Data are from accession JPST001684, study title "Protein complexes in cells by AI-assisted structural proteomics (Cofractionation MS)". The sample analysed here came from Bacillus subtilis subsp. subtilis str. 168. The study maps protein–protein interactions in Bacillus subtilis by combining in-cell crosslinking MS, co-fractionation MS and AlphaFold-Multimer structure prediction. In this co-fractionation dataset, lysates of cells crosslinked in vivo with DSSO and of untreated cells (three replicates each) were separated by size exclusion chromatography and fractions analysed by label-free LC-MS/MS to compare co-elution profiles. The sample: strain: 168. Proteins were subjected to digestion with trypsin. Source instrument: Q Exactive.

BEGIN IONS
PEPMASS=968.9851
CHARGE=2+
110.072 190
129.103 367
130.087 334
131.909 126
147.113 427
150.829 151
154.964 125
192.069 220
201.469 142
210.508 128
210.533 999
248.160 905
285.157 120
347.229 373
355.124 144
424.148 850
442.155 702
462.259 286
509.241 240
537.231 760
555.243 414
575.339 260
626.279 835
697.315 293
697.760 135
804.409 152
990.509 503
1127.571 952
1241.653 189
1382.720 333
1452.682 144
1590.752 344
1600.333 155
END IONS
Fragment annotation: [(1127.571, "b10"), (537.231, "b4-H2O"), (147.113, "y1"), (555.243, "b4"), (347.229, "y3"), (129.103, "y1-H2O"), (1590.752, "b14"), (130.087, "y1-NH3"), (1382.720, "y13"), (462.259, "y4"), (110.072, "imm. H")]
Interpretation: YEVYVVTTATNHPDSLK
Assignment confidence: 90%
Monoisotopic mass: 1935.9578 Da | Error: -1.1 ppm | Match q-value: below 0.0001 | Order not shown by the fragments: Y1-Y4, V5-T10, N11-P13, S15-L16